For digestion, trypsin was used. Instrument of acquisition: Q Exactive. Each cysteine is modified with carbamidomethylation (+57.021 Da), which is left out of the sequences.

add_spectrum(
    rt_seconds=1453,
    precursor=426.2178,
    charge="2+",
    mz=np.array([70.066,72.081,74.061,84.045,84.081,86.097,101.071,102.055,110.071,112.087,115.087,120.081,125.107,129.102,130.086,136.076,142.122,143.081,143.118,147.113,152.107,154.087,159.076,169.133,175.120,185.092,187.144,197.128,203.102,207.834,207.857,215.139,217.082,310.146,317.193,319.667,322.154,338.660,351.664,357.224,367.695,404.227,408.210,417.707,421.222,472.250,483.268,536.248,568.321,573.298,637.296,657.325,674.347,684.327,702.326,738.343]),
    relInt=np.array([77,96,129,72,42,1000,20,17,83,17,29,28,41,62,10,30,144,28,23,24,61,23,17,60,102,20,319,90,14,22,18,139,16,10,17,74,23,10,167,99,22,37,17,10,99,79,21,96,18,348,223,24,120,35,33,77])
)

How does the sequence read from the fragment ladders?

In neutral form, the 2+ precursor at m/z 426.2178 has a mass of 850.421 Da.

In the y series, reading runs from the C-terminus and begins at water plus a proton (19.018):
y1 175.120: +156.102 = R
y2 322.154: +147.034 = M(+15.99)
y3 421.222: +99.068 = V
y4 536.248: +115.026 = D
y5 637.296: +101.048 = T
y6 738.343: +101.047 = T
From the last y ion to the intact peptide (MH+): 113.09 = L/I

This spectrum was matched to LTTDVM[+15.9949]R, which has a computed mass of 850.422 Da. The ladders do not distinguish L from I.

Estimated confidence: confident
Identified fragments: 175.120: y1; 322.154: y2; 421.222: y3; 536.248: y4; 637.296: y5; 738.343: y6; 215.139: b2; 357.224: y3-CH4SO; 472.250: y4-CH4SO; 573.298: y5-CH4SO; 310.146: y5-H2O²⁺; 674.347: y6-CH4SO; 197.128: b2-H2O; 187.144: a2; 417.707: precursor-NH3²⁺; 185.092: int TT-H2O; 203.102: int TT; 217.082: int TD; 72.081: immonium V; 74.061: immonium T; 86.097: immonium L/I; 112.087: immonium R-NH3